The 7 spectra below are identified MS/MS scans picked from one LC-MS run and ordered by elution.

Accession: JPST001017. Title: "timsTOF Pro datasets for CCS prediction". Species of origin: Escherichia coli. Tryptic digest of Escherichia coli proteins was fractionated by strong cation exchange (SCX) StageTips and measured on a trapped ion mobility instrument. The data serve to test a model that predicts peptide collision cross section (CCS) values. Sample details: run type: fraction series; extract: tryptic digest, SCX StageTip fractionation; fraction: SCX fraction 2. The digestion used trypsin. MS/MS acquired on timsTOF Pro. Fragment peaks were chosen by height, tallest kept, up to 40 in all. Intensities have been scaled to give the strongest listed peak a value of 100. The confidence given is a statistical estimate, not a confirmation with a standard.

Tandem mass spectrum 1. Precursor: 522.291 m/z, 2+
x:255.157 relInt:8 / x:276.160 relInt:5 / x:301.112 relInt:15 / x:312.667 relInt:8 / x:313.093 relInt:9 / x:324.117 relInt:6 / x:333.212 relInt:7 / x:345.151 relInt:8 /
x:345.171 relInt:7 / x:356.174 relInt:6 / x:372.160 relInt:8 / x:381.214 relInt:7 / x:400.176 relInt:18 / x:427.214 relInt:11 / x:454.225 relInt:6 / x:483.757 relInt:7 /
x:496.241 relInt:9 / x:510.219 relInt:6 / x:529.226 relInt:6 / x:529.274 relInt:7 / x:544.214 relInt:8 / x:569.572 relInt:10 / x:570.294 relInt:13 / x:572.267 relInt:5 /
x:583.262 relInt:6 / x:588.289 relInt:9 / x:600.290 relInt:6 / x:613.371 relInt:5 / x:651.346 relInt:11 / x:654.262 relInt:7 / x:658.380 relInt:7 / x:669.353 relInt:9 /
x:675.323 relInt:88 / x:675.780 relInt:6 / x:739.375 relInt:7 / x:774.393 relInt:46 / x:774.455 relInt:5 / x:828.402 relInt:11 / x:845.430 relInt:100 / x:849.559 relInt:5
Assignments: 675.323 (y6) | 774.393 (y7 +V) | 845.430 (y8 +A) | 669.353 (b7) | 600.290 (y5-H2O) | 828.402 (y8-NH3) | 651.346 (b7-H2O) | 301.112 (int GDQ) | 400.176 (int VGDQ)
Candidates, best first:
1. VVAVGDQVEK - 99%
PTMs: none; Chemical formula: C45H78N12O16

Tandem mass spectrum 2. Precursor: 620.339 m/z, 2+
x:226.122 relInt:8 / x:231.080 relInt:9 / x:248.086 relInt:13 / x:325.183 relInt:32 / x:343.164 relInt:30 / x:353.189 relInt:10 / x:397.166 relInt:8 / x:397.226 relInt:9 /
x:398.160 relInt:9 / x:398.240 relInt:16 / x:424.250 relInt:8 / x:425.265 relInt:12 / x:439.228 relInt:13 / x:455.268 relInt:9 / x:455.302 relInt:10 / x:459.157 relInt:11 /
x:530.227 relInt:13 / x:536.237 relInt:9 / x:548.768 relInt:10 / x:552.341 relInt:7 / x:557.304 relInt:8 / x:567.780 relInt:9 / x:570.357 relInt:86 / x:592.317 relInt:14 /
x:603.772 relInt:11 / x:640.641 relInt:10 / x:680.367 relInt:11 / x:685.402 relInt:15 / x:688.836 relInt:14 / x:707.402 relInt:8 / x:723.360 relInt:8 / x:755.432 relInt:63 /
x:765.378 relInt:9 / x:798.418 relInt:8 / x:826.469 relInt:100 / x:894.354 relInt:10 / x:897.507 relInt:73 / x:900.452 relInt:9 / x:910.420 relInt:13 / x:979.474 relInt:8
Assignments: 570.357 (y5) | 755.432 (y7 +AN) | 826.469 (y8 +A) | 897.507 (y9 +A) | 397.166 (b4-NH3) | 325.183 (int PQV) | 424.250 (int PQVV) | 439.228 (int NPQV)
Candidates, best first:
1. DNLAAANPQVVK - 90%
PTMs: none; Chemical formula: C53H90N16O18

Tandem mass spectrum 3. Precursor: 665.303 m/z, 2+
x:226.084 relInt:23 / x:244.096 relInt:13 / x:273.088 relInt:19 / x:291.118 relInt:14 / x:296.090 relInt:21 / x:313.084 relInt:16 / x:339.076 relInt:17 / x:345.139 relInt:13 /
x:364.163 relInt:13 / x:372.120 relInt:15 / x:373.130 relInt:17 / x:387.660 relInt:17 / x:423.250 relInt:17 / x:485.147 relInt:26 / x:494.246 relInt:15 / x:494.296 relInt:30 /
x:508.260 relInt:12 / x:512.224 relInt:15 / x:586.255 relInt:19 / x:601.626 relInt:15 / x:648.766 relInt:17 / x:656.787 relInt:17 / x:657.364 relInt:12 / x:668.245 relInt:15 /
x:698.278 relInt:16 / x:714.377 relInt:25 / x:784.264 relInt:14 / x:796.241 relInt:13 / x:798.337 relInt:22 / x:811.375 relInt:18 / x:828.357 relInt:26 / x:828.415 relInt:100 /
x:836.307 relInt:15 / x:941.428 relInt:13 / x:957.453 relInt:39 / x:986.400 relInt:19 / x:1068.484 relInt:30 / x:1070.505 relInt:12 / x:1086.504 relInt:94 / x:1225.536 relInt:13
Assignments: 423.250 (y3 +YIK) | 494.296 (y4 +A) | 657.364 (y5 +Y) | 714.377 (y6 +G) | 828.415 (y7 +N) | 957.453 (y8 +E) | 1086.504 (y9 +E) | 244.096 (b2 +DQ) | 373.130 (b3 +E) | 836.307 (b7) | 1068.484 (y9-H2O) | 226.084 (b2-H2O) | 485.147 (b4-NH3) | 345.139 (a3) | 656.787 (precursor-NH3++)
Candidates, best first:
1. DQEENGYAYIK - 99%
PTMs: none; Chemical formula: C58H84N14O22

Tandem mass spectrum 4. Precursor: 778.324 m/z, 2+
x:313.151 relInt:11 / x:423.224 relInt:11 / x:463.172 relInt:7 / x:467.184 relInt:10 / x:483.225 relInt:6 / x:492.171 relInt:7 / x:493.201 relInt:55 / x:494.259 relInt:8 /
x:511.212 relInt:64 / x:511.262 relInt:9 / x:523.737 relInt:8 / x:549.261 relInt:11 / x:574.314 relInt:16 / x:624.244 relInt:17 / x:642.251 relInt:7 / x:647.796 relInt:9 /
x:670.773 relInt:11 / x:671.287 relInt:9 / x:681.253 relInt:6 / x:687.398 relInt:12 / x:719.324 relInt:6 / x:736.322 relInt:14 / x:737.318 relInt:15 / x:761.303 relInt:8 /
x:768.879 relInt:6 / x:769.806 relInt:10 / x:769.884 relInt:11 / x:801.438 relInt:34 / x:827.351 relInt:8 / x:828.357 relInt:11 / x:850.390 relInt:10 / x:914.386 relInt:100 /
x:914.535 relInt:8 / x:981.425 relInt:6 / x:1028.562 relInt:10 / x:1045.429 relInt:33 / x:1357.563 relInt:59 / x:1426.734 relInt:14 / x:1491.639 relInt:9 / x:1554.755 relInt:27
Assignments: 423.224 (y3 +FEK) | 494.259 (y4 +A) | 827.351 (y7 +DM[Oxidation]A) | 914.386 (y8 +S) | 1045.429 (y9 +M) | 1357.563 (y12 +PNT) | 511.212 (b5) | 642.251 (b6 +M) | 850.390 (y8-CH4SO) | 981.425 (y9-CH4SO) | 670.773 (y12-NH3++) | 493.201 (b5-H2O) | 624.244 (b6-H2O) | 769.806 (precursor-NH3++) | 313.151 (int PNT)
Candidates, best first:
1. [Gln->pyro-Glu]-QSPNTMSDM[Oxidation]AAFEK - 90%
PTMs: cyclisation to pyroglutamate on the N-terminus and oxidation on M9; Chemical formula: C64H98N16O25S2
Probably co-isolated: EPANDNINLEAAGVK, 2+, precursor 777.89. Ions: 574.314 (y6) | 687.398 (y7) | 801.438 (y8) | 1028.562 (y10)

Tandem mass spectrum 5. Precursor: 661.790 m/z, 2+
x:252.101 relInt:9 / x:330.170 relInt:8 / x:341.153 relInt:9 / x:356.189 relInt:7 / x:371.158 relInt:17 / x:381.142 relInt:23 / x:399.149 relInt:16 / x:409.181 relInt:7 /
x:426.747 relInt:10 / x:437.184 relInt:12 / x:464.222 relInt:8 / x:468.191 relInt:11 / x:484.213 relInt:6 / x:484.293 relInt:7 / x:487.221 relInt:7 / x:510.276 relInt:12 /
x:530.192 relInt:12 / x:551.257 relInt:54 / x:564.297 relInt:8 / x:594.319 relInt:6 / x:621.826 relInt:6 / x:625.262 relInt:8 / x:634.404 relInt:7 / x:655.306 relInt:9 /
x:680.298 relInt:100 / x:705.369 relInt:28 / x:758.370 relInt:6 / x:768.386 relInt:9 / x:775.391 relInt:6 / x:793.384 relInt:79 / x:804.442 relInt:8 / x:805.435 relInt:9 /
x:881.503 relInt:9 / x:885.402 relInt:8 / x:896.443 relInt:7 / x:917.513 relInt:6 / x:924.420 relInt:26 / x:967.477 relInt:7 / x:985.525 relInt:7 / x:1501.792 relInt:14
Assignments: 464.222 (y4) | 551.257 (y5 +S) | 680.298 (y6 +E) | 793.384 (y7 +L) | 924.420 (y8 +M) | 399.149 (b4) | 530.192 (b5 +M) | 381.142 (b4-H2O) | 625.262 (b6-H2O)
Candidates, best first:
1. [Gln->pyro-Glu]-QAESMLESMASR - 90%
PTMs: cyclisation to pyroglutamate on the N-terminus; Chemical formula: C52H87N15O21S2

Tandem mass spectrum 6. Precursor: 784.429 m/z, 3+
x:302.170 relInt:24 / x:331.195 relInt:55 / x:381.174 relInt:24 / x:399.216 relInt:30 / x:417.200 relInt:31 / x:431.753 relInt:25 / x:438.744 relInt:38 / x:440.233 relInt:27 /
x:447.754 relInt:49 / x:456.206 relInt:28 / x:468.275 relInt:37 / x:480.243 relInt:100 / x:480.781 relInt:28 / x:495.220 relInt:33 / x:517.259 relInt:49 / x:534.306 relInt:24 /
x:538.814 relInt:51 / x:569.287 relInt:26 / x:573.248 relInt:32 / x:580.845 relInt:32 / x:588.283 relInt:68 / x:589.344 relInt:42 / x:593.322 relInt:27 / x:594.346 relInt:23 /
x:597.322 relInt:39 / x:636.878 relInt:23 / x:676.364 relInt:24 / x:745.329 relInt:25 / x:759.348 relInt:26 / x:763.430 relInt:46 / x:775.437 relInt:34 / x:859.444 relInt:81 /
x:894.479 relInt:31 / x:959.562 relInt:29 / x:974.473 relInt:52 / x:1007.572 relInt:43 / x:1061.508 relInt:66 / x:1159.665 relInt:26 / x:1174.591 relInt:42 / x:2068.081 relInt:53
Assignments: 331.195 (y3 +PSK) | 517.259 (y5 +DA) | 859.444 (y9) | 974.473 (y10 +D) | 1061.508 (y11 +S) | 1174.591 (y12 +L) | 2068.081 (y21) | 593.322 (b6) | 763.430 (b8 +AV) | 959.562 (b10-H2O) | 1159.665 (b12-H2O) | 302.170 (int TVT) | 381.174 (int PPDA) | 480.243 (int PPDAV) | 597.322 (int PDAVLT)
Candidates, best first:
1. VALPPDAVLTVTLSDASLADAPSK - 90%
PTMs: none; Chemical formula: C104H175N25O36

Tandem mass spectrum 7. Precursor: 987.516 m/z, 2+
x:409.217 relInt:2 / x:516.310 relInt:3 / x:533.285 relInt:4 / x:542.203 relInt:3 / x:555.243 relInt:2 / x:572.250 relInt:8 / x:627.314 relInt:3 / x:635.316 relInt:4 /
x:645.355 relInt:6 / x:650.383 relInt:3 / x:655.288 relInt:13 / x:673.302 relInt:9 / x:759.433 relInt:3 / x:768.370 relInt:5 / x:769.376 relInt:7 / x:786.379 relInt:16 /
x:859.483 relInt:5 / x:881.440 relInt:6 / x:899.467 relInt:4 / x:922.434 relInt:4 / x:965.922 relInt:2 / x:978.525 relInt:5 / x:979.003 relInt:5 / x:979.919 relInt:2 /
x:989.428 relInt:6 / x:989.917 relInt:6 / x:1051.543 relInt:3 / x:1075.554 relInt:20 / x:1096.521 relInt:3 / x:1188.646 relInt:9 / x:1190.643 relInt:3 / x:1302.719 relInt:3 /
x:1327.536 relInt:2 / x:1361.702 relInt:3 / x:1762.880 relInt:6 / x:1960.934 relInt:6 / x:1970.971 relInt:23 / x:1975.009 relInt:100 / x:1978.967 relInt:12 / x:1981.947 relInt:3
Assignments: 516.310 (y4) | 645.355 (y5 +E) | 859.483 (y7 +TL) | 1075.554 (y9 +SE) | 1188.646 (y10 +L) | 572.250 (b5) | 673.302 (b6 +T) | 786.379 (b7 +L) | 899.467 (b8 +L) | 655.288 (b6-H2O) | 768.370 (b7-H2O) | 881.440 (b8-H2O) | 978.525 (precursor-H2O++) | 979.003 (precursor-NH3++)
Candidates, best first:
1. IDDDLTLLSETLEEVLR - 90%
PTMs: none; Chemical formula: C85H144N20O33